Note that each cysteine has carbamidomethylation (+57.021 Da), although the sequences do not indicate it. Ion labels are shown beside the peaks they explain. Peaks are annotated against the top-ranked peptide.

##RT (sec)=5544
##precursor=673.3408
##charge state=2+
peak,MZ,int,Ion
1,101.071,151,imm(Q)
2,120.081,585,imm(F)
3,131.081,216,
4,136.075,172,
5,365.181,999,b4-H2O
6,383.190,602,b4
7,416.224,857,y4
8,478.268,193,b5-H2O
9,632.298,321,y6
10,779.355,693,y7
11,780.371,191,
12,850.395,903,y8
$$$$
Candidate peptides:
1. (pyro)-QLGTLAFSEPGSR (very likely)
PTMs: cyclisation to pyroglutamate on the N-terminus | Formula: C59H92N16O20 | Calculated monoisotopic mass: 1344.6674 Da | Share of listed intensity explained: 90% | Backbone bonds with an ion: 5 of 12 | Observed mass: 1344.667 Da | Residues the ladder does not order: Q1-T4, S8-E9, P10-R13

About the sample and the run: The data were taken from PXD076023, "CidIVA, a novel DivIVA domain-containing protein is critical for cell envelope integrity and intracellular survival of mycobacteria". The study examines the function of DivIVA-domain proteins of Mycobacterium smegmatis, here the interaction partners of Msm5083 in lipid biogenesis. Anti-FLAG immunoprecipitates from a strain expressing 3XFLAG-tagged Msm5083 and from a control strain carrying the empty 3XFLAG vector, both grown 12 h, were compared in four biological replicates each. The sample: organism: Mycobacterium smegmatis; material: cell lysate immunoprecipitate; treatment: anti-FLAG pull-down; time: 12 h growth. Protease: trypsin. MS2 spectra: HCD, acquired on orbitrap.